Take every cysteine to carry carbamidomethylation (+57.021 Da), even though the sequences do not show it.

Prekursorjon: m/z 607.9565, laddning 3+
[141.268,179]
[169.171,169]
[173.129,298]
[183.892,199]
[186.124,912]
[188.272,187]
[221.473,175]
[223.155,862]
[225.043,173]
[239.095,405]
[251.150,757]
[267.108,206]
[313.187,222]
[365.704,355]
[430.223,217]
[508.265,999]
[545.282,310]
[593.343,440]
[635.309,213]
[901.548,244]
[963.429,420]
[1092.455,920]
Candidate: HLGATLHETSDDLCPR
How sure: fairly confident
Modified residues: only the fixed ones
Calculated monoisotopic mass: 1820.8475 Da
Precursor mass error: +0.1 ppm
Explained intensity: 51%
Bonds covered: 5 of 15
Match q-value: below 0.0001
Measured neutral mass: 1820.848 Da
Residues the ladder does not order: H1-L2, G3-L6, T9-D12, L13-R16
Assigned peaks: {"223.16": "a2", "251.15": "b2", "267.11": "int HE", "365.70": "b7 2+", "430.22": "b8 2+", "545.28": "y4", "593.34": "b6", "963.43": "y8", "1092.46": "y9"}

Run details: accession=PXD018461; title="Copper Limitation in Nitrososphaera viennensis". The sample derives from Nitrososphaera viennensis EN76. Sample conditions: strain: EN76; material: cells; treatment: copper limitation (TETA chelator); time: 13 days; extract: TRIzol protein extract. Proteolysis: trypsin. Acquisition instrument: Q Exactive Plus. Multiply charged fragments may be listed at their singly charged m/z, since the data were charge-deconvoluted.